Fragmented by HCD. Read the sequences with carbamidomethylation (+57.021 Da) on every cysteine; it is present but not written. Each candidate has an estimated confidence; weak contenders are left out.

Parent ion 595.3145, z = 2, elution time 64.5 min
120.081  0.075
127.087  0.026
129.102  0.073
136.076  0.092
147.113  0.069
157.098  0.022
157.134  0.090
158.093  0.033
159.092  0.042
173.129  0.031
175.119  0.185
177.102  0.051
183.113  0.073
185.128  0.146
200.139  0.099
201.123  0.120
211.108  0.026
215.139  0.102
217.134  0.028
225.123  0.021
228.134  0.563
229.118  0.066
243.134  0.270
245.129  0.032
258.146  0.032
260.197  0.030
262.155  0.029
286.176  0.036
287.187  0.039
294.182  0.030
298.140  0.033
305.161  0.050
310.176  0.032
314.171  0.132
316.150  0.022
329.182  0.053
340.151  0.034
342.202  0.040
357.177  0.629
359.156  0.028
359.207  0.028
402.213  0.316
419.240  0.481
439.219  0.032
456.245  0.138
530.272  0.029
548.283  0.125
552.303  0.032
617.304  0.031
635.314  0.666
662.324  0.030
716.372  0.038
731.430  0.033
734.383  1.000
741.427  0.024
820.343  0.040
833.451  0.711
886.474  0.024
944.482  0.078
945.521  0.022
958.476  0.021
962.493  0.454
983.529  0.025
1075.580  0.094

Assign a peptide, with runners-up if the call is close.
[Carbamyl]-ALEVVSEPFR
Conf.: 99%

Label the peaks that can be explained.
y6+ 734.383
y7+ 833.451
y5+ 635.314
b3+ 357.177
b2+ 228.134
y3+ 419.240
y8+ 962.493
y3-NH3+ 402.213
internal LE 243.134
y1+ 175.119
b4+ 456.245
y4+ 548.283
internal EV-CO 201.123
internal LE-CO 215.139
a2+ 200.139
y9+ 1075.580
y8-H2O+ 944.482
immonium F 120.081
internal EV 229.118
a3+ 329.182
y2-NH3+ 305.161
internal LEV 342.202
y6-H2O+ 716.372
internal VVS 286.176
y1-NH3+ 158.093
internal VSE-H2O 298.140
internal PF 245.129
y5-H2O+ 617.304
y4-H2O+ 530.272
internal PF-CO 217.134
internal EV-H2O 211.108
internal VSE 316.150
internal LE-H2O 225.123

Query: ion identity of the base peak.
m/z: 734.383 | Ion: y6+ | Description: the last 6 residues (VSEPFR), charge 1+

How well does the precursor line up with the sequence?
theoretical_mz=595.3142; error=+0.5 ppm.